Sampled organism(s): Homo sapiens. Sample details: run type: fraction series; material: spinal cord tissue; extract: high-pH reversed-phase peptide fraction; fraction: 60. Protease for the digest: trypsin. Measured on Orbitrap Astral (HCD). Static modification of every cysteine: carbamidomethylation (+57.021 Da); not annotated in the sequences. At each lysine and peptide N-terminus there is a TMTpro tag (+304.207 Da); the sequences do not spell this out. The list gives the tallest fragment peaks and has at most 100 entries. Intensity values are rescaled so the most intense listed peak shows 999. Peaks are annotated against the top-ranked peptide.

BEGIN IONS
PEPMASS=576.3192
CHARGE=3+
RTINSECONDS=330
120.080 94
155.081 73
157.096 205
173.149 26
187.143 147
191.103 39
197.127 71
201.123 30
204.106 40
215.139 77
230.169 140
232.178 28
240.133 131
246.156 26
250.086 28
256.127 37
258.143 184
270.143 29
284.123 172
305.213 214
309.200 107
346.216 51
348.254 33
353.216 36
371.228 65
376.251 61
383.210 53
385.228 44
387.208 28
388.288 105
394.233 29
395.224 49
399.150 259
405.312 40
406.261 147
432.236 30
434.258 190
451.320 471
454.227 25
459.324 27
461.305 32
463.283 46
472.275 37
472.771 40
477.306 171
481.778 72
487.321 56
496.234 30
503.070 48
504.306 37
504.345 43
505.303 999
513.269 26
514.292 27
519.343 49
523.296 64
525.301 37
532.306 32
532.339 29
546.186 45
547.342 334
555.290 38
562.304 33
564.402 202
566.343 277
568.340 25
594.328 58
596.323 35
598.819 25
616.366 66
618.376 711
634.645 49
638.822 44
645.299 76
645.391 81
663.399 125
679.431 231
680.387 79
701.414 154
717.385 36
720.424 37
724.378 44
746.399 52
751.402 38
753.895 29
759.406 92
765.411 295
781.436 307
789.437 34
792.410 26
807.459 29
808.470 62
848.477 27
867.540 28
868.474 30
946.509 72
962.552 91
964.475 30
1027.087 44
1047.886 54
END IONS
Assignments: y1 at 451.320, y2 at 564.402, y3 at 679.431, y4 at 808.470, y6 at 962.552, y6^2+ at 481.778, y7^2+ at 555.290, b1 at 434.258, b2 at 547.342, b3 at 618.376, b4 at 765.411, y5-NH3 at 848.477, y6-H2O^2+ at 472.771, y7-CH4SO^2+ at 523.296, b4-CH4SO at 701.414, a1 at 406.261, a2 at 519.343, int. PGE at 284.123, int. PGED at 399.150, whole tag at 305.213
Leading candidate: ELAM[+15.9949]PGEDLK (high)
Modifications: oxidation on M4 | Molecular formula: C63[13C]14H129N13[15N]4O24S | Monoisotopic mass: 1725.9468 Da | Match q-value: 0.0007 | Protein: Elongation factor Tu, mitochondrial (TUFM, P49411) | Protein's organism: Homo sapiens | Observed mass: 1725.936 Da | Residues whose order the peaks leave open: P5-G6